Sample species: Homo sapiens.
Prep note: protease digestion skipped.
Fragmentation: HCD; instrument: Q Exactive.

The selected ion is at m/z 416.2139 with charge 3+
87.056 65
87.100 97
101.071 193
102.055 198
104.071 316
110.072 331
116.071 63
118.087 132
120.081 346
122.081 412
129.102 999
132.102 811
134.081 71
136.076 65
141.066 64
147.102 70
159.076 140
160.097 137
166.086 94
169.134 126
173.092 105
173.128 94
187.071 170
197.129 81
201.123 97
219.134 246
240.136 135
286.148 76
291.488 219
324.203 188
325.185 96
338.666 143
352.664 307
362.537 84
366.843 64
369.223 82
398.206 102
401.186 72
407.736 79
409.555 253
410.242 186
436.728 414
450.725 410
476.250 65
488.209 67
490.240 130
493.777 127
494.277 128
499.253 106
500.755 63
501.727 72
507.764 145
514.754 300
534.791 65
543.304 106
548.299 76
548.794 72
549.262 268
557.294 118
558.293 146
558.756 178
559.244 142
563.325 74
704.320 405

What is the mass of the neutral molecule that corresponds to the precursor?
Using (m/z − 1.00728) × 3, the mass is 1245.620 Da.

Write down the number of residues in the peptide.
11 amino acid residues.

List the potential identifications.
REHGSHPVQSL
Chance of being right: 99%

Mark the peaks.
132.102 y1 +L, 219.134 y2 +S, 286.148 b2 +RE, 704.320 b6, 352.664 b6++, 401.186 b7++ +P, 450.725 b8++ +V, 514.754 b9++ +Q, 201.123 y2-H2O, 325.185 internal PVQ, 101.071 Imm-Q, 102.055 Imm-E, 110.072 Imm-H

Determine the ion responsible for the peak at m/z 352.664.
The peak at m/z 352.664 is b6++: the first 6 residues (REHGSH), charge 2+.